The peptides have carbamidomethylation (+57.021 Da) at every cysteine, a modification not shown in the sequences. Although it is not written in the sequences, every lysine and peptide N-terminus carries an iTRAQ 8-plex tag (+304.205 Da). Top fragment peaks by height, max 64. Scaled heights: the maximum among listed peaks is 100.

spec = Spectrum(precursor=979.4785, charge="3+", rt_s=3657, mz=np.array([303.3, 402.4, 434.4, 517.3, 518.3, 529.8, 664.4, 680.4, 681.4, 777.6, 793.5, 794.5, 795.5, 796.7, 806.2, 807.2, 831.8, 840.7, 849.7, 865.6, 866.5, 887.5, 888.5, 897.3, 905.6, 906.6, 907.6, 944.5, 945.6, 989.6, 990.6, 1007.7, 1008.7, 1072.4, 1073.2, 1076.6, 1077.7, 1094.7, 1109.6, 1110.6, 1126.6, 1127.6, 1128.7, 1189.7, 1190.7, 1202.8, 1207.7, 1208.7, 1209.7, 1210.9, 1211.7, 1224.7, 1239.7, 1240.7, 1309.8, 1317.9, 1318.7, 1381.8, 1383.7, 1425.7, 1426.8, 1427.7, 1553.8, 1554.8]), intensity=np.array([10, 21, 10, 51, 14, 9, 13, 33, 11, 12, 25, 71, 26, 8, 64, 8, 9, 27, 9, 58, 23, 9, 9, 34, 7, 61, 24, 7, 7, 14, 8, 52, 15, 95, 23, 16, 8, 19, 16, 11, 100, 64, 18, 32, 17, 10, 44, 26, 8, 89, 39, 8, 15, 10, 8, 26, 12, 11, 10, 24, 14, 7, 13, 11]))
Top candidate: ETEEITSLW[+31.9898]QGSLFNANYDVQR (highly likely)
Mods: dioxidation on W9; Theoretical neutral mass: 2935.4142 Da; Bonds covered: 17 of 21; Neutral mass: 2935.414 Da; Order not fixed by the main ion series: T2-E3, I5-T6, F14-A16
Peak assignments:
303.3  y(2)
402.4  y(3)
434.4  b(1)
517.3  y(4)
518.3  y(4) iso1
664.4  b(3)
680.4  y(5)
681.4  y(5) iso1
793.5  b(4)
794.5  y(6)
795.5  y(6) iso1
806.2  b(11)^2
840.7  b(12)-H2O^2
849.7  b(12)^2
865.6  y(7) or y(14)^2
888.5  b(5)-H2O
897.3  b(13)-H2O^2
989.6  b(6)-H2O
990.6  b(6)-H2O iso1
1007.7  b(6)
1008.7  b(6) iso1
1072.4  b(16)^2 or y(18)^2
1076.6  b(7)-H2O
1077.7  b(7)-H2O iso1
1094.7  b(7)
1109.6  y(9)-NH3
1110.6  y(9)-NH3 iso1
1126.6  y(9)
1127.6  y(9) iso1
1189.7  b(8)-H2O
1190.7  b(8)-H2O iso1
1207.7  b(8)
1208.7  b(8) iso1
1210.9  b(18)^2
1239.7  y(10)
1240.7  y(10) iso1
1309.8  y(11)-NH3
1317.9  b(20)^2
1381.8  b(21)^2
1383.7  y(12)
1425.7  b(9)
1426.8  b(9) iso1
1553.8  b(10)
1554.8  b(10) iso1

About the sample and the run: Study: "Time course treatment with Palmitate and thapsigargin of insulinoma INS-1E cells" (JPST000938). Material from Rattus rattus was analysed. Sample conditions: material: INS-1E insulinoma cells; strain: INS-1E. Proteins were proteolysed with trypsin. MS instrument: LTQ Orbitrap Velos | fragmentation: CID. Expect fragment mass errors of up to 0.5 m/z.